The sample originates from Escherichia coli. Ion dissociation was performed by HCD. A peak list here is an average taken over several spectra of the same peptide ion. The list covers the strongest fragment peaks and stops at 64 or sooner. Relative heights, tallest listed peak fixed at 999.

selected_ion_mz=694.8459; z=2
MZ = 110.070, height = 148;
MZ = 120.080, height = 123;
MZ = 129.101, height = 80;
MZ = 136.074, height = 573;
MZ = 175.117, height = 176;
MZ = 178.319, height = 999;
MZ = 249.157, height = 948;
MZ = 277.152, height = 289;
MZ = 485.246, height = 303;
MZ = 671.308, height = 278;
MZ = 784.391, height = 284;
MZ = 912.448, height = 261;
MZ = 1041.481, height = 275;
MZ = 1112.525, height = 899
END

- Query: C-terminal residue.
  The residue is arginine (R).

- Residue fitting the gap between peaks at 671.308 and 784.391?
  The step is 113.083; leucine or isoleucine (L/I) has residue mass 113.084 and matches it.

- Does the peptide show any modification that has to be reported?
  The answer is no.

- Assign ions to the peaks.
  - 175.117: y1+ +R
- 485.246: y3+ +YF
- 671.308: y5+ +AD
- 784.391: y6+ +L
- 912.448: y7+ +Q
- 1041.481: y8+ +E
- 1112.525: y9+ +A
- 277.152: b2+ +YI
- 249.157: a2+
- 120.080: F immonium
- 136.074: Y immonium

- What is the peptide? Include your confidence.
  YIAEQLADYFR, 99%

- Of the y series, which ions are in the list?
  y1, y3, y5, y6, y7, y8 and y9.

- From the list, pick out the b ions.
  b2.